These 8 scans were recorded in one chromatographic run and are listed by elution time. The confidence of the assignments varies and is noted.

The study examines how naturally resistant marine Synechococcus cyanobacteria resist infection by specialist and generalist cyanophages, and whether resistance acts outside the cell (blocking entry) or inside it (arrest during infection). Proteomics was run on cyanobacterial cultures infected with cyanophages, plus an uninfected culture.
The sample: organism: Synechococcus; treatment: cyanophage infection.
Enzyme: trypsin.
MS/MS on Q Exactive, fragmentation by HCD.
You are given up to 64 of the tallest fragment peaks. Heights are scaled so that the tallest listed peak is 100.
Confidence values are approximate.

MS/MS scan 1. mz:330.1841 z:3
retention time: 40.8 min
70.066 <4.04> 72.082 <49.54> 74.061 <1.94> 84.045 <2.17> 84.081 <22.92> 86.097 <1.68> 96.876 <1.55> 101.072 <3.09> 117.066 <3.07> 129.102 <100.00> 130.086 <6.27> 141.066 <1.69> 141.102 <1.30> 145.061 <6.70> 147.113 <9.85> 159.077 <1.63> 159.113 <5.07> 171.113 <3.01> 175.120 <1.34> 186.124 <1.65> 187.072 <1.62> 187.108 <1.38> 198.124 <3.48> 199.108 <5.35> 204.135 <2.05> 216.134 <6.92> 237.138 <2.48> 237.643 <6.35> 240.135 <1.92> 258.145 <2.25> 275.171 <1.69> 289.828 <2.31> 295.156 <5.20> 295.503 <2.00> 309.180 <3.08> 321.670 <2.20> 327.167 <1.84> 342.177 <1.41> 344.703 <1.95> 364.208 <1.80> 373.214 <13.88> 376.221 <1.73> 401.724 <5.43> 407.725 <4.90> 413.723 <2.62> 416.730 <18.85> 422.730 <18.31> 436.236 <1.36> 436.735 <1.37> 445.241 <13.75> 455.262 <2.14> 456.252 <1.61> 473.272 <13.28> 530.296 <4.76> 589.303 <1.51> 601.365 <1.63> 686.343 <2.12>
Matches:
* (+57.02)-VSGSKPTQK | very low
* VSGSK(+57.02)PTQK | very low
Positional isomers that this scan does not fully resolve.
Neutral mass: 987.530 Da
Peak assignments for the leading candidate: imm. P at 70.066; imm. V at 72.082; y1++ at 74.061; imm. Q-NH3 at 84.045; imm. K-NH3 at 84.081; imm. Q at 101.072; int SG-CO at 117.066; a1 at 129.102; y1-NH3 at 130.086; int SG at 145.061; y1 at 147.113; int PT-CO at 171.113; int PT at 199.108; a2 at 216.134; y4++ at 237.138; y2-NH3 at 258.145; y2 at 275.171; int PTQ at 327.167; y6++ at 344.703; y7-H2O++ at 364.208; y7++ at 373.214; y3 at 376.221; y8-H2O++ at 407.725; y8++ at 416.730; y4-H2O at 455.262; y4 at 473.272; y5 at 601.365

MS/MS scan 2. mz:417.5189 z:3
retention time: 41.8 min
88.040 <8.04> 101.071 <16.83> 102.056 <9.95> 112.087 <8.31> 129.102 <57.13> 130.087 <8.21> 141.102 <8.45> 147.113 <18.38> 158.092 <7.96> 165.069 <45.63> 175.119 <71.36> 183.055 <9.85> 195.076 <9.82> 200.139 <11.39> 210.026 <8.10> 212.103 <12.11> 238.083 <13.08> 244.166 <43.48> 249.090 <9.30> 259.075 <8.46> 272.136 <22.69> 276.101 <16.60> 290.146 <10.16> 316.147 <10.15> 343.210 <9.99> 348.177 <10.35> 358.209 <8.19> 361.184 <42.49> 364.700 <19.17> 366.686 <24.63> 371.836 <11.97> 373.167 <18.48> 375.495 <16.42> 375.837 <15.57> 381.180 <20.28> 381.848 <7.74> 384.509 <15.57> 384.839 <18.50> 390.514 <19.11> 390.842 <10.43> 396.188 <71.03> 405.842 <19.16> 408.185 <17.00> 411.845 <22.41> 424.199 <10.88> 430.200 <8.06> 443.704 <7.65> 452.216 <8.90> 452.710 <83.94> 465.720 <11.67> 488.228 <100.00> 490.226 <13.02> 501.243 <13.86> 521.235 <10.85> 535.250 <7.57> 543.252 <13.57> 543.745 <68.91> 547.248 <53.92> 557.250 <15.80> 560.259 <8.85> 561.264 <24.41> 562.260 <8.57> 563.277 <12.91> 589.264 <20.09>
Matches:
* M(+15.99)QAGDK(+57.02)GEADR | medium
Neutral mass: 1249.535 Da
Peak assignments: imm. D at 88.040; imm. Q at 101.071; imm. E at 102.056; imm. R-NH3 at 112.087; y1-NH3 at 158.092; y1 at 175.119; b2-CH4SO at 212.103; b2-NH3 at 259.075; y2-H2O at 272.136; b2 at 276.101; y2 at 290.146; y3 at 361.184; y6++ at 366.686; precursor-CH4SO+++ at 396.188; precursor-NH3+++ at 411.845; y7++ at 424.199; y8-H2O++ at 443.704; y8++ at 452.710; y9++ at 488.228; y4 at 490.226; y10-H2O++ at 543.252; y10-NH3++ at 543.745; y5 at 547.248

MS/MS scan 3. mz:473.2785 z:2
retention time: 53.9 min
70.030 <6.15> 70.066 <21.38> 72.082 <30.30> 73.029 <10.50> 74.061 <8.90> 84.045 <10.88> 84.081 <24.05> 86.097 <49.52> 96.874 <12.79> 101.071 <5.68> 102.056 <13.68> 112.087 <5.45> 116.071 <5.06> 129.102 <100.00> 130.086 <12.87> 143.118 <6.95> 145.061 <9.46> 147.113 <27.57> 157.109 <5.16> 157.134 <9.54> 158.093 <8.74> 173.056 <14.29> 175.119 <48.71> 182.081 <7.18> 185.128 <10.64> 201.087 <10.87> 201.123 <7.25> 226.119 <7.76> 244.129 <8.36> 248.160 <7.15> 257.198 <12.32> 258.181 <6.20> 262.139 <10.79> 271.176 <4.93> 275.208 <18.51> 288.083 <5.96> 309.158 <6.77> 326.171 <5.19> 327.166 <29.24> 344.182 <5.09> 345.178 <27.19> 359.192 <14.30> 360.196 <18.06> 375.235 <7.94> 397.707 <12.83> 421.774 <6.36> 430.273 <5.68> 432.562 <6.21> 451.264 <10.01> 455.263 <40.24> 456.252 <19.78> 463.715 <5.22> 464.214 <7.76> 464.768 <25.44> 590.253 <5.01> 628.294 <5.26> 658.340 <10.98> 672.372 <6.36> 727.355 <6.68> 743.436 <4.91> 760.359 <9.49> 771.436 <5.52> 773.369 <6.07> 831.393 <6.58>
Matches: no reliable match
Neutral mass: 944.542 Da

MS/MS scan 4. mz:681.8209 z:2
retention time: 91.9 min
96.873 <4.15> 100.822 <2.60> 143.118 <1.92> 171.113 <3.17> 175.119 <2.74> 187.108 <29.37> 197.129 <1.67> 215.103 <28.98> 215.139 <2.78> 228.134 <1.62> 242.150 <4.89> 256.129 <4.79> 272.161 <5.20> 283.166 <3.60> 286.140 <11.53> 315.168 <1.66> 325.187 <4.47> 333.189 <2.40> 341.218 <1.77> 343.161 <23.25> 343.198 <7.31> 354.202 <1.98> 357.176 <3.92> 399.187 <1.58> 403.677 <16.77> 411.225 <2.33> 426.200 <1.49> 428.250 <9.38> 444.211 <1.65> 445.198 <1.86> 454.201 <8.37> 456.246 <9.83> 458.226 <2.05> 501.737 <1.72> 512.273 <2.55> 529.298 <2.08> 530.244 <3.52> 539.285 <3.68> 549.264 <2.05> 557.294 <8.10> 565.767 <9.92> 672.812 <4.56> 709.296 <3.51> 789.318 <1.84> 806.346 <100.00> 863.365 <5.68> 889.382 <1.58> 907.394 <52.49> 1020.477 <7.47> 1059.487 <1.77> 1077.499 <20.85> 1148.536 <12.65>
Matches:
* DVAGLTPC(+57.02)SESAR | high
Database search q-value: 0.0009; Neutral mass: 1361.627 Da; Cleavage: one end was not made by the enzyme
Peak assignments: int VA-CO at 143.118; int VA at 171.113; y1 at 175.119; a2 at 187.108; int LT-H2O at 197.129; b2 at 215.103; int LT at 215.139; int VAG at 228.134; int AGL at 242.150; int GLT at 272.161; b3 at 286.140; a4 at 315.168; y3 at 333.189; int VAGL at 341.218; b4 at 343.161; int AGLT at 343.198; y7++ at 403.677; a5 at 428.250; y8++ at 454.201; b5 at 456.246; y9-H2O++ at 501.737; a6 at 529.298; y10-H2O++ at 530.244; b6-H2O at 539.285; y5 at 549.264; b6 at 557.294; y11-H2O++ at 565.767; precursor-H2O++ at 672.812; y6 at 709.296; y7-NH3 at 789.318; y7 at 806.346; y8-H2O at 889.382; y8 at 907.394; y9 at 1020.477; y10-H2O at 1059.487; y10 at 1077.499; y11 at 1148.536

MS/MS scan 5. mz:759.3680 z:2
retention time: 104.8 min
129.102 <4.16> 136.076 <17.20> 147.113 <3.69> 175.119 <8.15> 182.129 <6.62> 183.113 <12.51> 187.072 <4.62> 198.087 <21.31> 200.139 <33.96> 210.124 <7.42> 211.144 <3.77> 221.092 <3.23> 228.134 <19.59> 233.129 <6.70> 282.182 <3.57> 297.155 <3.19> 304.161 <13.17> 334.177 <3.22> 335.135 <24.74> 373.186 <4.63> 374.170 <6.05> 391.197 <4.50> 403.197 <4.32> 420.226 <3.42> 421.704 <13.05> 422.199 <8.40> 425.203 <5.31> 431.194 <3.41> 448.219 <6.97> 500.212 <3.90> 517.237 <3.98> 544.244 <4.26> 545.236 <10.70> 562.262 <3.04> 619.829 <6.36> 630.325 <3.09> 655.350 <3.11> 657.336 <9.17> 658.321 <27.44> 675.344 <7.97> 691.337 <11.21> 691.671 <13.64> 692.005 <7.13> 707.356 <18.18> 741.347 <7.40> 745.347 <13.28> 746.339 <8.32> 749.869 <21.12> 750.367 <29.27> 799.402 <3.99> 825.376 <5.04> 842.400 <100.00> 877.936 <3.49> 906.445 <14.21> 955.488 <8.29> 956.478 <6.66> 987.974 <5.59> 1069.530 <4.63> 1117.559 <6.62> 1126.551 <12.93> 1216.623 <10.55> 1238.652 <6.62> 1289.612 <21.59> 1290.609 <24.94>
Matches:
* QVYGNLPPTENER isolated at M+1 | fairly high
Neutral mass: 1516.721 Da (M+1 peak)
Peak assignments: imm. Y at 136.076; y1 at 175.119; a2 at 200.139; b2-H2O at 210.124; int LP at 211.144; int YG at 221.092; b2 at 228.134; y2 at 304.161; int YGN at 335.135; b3-H2O at 373.186; b3-NH3 at 374.170; b3 at 391.197; a4 at 420.226; y7++ at 421.704; int PPTE at 425.203; b4-NH3 at 431.194; b4 at 448.219; b5-NH3 at 545.236; b5 at 562.262; b6-H2O at 657.336; b6-NH3 at 658.321; b6 at 675.344; y6 at 745.347; precursor-H2O++ at 749.869; precursor-NH3++ at 750.367; y7-NH3 at 825.376; y7 at 842.400; y8 at 955.488; y9 at 1069.530; y10 at 1126.551; y11 at 1289.612; y11 isotope at 1290.609

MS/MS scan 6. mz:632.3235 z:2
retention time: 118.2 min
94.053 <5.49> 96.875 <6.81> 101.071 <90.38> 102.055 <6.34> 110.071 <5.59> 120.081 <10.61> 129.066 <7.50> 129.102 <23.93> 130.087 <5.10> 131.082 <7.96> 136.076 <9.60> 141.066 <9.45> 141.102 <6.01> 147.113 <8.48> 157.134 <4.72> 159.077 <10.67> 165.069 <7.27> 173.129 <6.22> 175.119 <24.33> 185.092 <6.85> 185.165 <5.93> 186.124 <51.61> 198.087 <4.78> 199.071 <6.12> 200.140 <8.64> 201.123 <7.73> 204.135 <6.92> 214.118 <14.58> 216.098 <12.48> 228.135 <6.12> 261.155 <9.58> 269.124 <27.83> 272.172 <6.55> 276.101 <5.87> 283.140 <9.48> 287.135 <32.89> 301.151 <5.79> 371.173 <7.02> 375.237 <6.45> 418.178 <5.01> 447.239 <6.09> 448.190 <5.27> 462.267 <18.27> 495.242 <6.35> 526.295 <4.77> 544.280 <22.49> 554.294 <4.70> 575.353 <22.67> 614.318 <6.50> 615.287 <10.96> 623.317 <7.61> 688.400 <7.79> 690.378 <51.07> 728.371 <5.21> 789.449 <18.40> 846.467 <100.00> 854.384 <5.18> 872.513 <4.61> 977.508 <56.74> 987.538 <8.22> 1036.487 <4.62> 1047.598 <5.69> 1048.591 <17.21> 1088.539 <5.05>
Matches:
* ASQMGVDLSTVR | high
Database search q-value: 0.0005; Neutral mass: 1262.632 Da; Cleavage: one end was not made by the enzyme
Peak assignments: imm. Q at 101.071; a2 at 131.082; b2-H2O at 141.066; b2 at 159.077; int LS-CO at 173.129; y1 at 175.119; int SQ-H2O at 198.087; int LS at 201.123; int SQ at 216.098; b3-H2O at 269.124; b3 at 287.135; y3 at 375.237; b4 at 418.178; y4 at 462.267; y10-H2O++ at 544.280; y5 at 575.353; precursor-H2O++ at 623.317; y6 at 690.378; y7 at 789.449; y8 at 846.467; y9 at 977.508; y10-NH3 at 1088.539

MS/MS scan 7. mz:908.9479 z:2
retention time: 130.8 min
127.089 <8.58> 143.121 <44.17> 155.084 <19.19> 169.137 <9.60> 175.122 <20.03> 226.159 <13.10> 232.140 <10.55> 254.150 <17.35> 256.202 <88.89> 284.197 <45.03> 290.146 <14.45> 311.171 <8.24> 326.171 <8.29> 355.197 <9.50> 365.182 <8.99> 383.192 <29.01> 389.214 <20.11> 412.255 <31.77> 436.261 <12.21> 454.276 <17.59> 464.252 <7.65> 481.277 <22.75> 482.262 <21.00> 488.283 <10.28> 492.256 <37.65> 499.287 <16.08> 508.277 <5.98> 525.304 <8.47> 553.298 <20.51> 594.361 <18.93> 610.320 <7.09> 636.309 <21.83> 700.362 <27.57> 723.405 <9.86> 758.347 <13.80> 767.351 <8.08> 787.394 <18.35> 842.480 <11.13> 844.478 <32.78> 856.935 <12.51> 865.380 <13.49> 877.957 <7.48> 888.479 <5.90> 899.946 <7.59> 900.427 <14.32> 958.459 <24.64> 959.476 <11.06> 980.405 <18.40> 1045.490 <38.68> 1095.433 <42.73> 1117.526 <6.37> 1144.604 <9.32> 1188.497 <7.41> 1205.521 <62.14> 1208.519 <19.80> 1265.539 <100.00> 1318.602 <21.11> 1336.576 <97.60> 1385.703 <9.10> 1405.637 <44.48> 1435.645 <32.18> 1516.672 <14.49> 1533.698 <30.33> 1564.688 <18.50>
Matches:
* (+57.02)-LLQSLC(+57.02)SGNSPDVVDR | low
Neutral mass: 1815.881 Da
Peak assignments: a2 at 256.202; b2 at 284.197; y2 at 290.146; y3 at 389.214; b3 at 412.255; b4-H2O at 481.277; b4-NH3 at 482.262; y4 at 488.283; b4 at 499.287; b5-H2O at 594.361; y6 at 700.362; y14-H2O++ at 758.347; y14++ at 767.351; y7 at 787.394; precursor-H2O++ at 899.946; precursor-NH3++ at 900.427; y9 at 958.459; y10 at 1045.490; b10 at 1117.526; y11-NH3 at 1188.497; y11 at 1205.521; y12 at 1318.602; y13 at 1405.637; y14-NH3 at 1516.672; y14 at 1533.698

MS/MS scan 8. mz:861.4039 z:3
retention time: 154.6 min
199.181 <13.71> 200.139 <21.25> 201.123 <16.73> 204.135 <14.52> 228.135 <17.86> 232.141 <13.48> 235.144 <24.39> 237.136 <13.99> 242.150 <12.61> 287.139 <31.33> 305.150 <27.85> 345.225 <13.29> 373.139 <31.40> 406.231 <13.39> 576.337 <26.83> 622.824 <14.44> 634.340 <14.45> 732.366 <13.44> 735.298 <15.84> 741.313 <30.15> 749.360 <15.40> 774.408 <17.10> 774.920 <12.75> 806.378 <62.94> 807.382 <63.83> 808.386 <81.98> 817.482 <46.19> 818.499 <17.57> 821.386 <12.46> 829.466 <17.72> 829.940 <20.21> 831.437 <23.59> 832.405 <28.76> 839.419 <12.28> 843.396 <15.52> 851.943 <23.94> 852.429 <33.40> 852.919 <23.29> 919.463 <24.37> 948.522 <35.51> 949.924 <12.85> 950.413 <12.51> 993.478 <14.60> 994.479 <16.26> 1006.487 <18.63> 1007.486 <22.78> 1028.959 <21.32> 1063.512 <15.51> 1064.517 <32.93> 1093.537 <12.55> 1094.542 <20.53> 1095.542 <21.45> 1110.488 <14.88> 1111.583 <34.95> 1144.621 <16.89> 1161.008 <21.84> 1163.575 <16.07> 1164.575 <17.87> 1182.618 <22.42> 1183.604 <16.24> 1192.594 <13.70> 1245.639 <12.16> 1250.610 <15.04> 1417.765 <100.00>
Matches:
* VHWTGC(+57.02)PNTC(+57.02)GQAYMGAIGLTGTK isolated at M+2 | fairly high
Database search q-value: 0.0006; Neutral mass: 2581.190 Da (M+2 peak)
Peak assignments: b2 at 237.136; int GAI at 242.150; y4 at 406.231; y6 at 576.337; b13++ at 735.298; b6 at 741.313; y16-NH3++ at 806.378; y9 at 817.482; y10 at 948.522; y20++ at 1028.959; y11-NH3 at 1094.542; y11-NH3 isotope at 1095.542; y11 at 1111.583; y12 at 1182.618